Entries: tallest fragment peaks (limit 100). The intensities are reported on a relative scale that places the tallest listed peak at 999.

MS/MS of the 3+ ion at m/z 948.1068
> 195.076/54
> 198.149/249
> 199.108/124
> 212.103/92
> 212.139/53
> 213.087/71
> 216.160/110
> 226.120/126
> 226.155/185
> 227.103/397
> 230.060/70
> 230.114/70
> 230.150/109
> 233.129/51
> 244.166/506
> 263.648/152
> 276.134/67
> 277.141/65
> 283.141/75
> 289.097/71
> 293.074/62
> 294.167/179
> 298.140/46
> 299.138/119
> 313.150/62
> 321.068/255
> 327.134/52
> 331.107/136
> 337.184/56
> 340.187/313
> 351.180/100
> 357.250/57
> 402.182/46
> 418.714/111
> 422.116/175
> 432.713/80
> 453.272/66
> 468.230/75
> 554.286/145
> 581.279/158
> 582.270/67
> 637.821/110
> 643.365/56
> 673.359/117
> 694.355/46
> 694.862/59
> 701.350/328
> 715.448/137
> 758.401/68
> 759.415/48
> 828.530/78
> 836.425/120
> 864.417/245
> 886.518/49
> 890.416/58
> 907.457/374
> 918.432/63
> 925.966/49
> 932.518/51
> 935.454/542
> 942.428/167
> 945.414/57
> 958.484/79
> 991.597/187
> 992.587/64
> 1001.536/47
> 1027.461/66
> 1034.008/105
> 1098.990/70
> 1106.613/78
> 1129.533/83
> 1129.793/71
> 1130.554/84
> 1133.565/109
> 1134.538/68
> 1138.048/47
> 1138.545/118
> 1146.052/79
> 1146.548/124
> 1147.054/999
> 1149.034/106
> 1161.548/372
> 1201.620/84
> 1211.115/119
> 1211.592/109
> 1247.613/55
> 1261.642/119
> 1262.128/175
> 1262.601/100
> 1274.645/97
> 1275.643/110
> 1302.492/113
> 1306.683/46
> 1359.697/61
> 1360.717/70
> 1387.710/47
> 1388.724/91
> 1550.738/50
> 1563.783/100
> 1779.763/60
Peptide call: C(+57.02)C(+57.02)TKPESERMPC(+57.02)AEDYLSLILNR
ID confidence: 0.99
Modified residues: carbamidomethylation on C1, carbamidomethylation on C2 and carbamidomethylation on C12; Molecular formula: C117H192N34O40S4; Monoisotopic mass: 2841.2918 Da; Explained intensity: 23%; Backbone bonds with an ion: 11 of 22; Observed mass: 2841.299 Da; Residues whose order the peaks leave open: P5-E6, S7-E8, R9-M10, P11-C12, A13-E14, S18-R23
Assigned peaks:
1147.054  y19++
321.068  b2+
991.597  y8+
422.116  b3+
942.428  precursor-NH3+++
715.448  y6+
1261.642  y21++
1211.115  y20++
1138.545  y19-NH3++
1034.008  y17++
1563.783  y13+
1106.613  y9+
828.530  y7+
293.074  a2+
925.966  y15++
1138.048  y19-H2O++
1306.683  y11+

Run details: organism=Bos taurus. Experimental condition: material: commercial serum albumin preparation; commercial source: Sigma-Aldrich; extract: reduced, carbamidomethylated, trypsin digest. Protein cleavage by trypsin. Fragmentation: HCD; instrument: Q Exactive.